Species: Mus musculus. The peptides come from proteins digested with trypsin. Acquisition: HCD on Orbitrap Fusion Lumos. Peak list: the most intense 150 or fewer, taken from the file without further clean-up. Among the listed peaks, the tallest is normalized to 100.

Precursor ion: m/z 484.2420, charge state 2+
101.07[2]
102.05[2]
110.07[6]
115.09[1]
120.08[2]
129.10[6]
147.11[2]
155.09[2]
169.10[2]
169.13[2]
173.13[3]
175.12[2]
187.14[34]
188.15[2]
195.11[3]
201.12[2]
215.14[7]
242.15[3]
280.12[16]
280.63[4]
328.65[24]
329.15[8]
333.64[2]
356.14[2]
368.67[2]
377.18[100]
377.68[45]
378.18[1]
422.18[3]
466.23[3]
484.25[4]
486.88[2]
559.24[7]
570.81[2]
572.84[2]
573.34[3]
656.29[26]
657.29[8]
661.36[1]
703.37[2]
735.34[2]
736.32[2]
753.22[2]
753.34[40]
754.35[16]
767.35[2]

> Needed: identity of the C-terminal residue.
Arginine, written R.

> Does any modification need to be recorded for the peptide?
Modified: yes (carbamidomethylation on C6).

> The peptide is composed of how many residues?
8 residues in total.

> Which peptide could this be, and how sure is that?
  TLPPHC(cam)SR (confidence 99%)

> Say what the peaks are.
110.07 H immonium | 175.12 y1 | 187.14 a2 | 188.15 a2 13C | 195.11 int. PP | 215.14 b2 | 280.12 y4^2 | 280.63 y4^2 13C | 328.65 y5^2 | 329.15 y5^2 13C | 368.67 y6-17^2 | 377.18 y6^2 | 377.68 y6^2 13C | 378.18 y6^2 13C2 | 422.18 y3 | 559.24 y4 | 656.29 y5 | 657.29 y5 13C | 735.34 y6-18 | 736.32 y6-17 | 753.34 y6 | 754.35 y6 13C